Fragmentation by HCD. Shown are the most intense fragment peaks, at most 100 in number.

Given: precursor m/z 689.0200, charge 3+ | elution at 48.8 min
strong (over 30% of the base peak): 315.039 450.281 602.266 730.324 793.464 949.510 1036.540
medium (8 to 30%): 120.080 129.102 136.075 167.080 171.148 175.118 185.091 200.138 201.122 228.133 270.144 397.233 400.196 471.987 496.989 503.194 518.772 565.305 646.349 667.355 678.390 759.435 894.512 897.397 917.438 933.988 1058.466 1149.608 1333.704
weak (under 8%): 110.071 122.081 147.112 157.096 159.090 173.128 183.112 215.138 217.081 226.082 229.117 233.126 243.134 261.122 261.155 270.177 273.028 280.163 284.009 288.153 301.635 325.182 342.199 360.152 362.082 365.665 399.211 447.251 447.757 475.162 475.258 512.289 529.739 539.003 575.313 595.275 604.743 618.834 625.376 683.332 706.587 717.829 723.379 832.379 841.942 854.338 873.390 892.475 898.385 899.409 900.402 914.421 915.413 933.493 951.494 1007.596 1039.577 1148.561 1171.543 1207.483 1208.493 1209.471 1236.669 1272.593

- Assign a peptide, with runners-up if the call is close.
  #1 MMELVQPSISGVDLDKFR | 0.99

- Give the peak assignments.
  y1 175.118
y3 450.281
y4 565.305
y5 678.390
y7 892.475
y8 949.510
y8^2+ 475.258
y9 1036.540
y9^2+ 518.772
y10 1149.608
y10^2+ 575.313
y11 1236.669
y11^2+ 618.834
y12 1333.704
y12^2+ 667.355
b8-17 899.409
precursor-17^3+ 683.332
SIS-18 internal 270.144
SIS internal 288.153
ELV internal 342.199
imm. F 120.080

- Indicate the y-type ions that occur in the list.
  y1, y3, y4, y5, y7, y8, y9, y10, y11 and y12.

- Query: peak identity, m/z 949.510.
  The ion y8 gives the peak at m/z 949.510; it corresponds to the last 8 residues (GVDLDKFR), charge 1+.

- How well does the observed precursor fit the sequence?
  Calculated m/z: 689.0201; error: -0.1 ppm.

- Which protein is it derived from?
  Secretagogin (SCGN, O76038), residues 229 to 246.